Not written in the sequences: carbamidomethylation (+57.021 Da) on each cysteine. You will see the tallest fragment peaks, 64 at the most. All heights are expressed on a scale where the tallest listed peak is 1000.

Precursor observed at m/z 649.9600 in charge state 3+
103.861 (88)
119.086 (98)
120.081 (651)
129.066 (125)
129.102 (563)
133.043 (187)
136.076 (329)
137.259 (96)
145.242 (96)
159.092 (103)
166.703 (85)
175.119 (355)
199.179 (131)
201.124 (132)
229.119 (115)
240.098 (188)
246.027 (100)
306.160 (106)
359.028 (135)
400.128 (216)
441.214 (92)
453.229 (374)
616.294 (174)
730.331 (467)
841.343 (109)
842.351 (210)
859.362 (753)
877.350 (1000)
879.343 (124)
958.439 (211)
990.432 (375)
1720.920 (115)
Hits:
  [Gln->pyro-Glu]-QQCFSKDIVENYFMR (confident)
Mods: cyclisation to pyroglutamate on the N-terminus
Chemical formula: C86H126N22O26S2
Calculated mass: 1946.8655 Da
Error: -3.8 ppm
Matched intensity: 74%
Bond coverage: 10 of 14
Protein: Transcription intermediary factor 1-beta (TRIM28, Q13263)
Position in protein: 122-136
Species: Homo sapiens
Measured neutral mass: 1946.858 Da
Order not fixed by the main ion series: Q1-Q2, F4-D7
Marked peaks: 175.119 y1 +R, 306.160 y2 +M, 453.229 y3 +F, 616.294 y4 +Y, 730.331 y5 +N, 859.362 y6 +E, 958.439 y7 +V, 240.098 b2 +[Gln->pyro-Glu]-QQ, 400.128 b3 +C, 877.350 b7, 990.432 b8 +I, 842.351 y6-NH3, 201.124 DI-CO internal, 229.119 DI internal, 120.081 immonium F, 133.043 immonium C(cam), 136.076 immonium Y

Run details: Sample origin: Homo sapiens. Recorded for this sample: material: peripheral blood mononuclear cells; treatment: inflammatory stimulation plus dexamethasone; extract: nuclear proteins; method: Q Exactive LC-MS/MS. The protease used was trypsin. Fragmentation by HCD.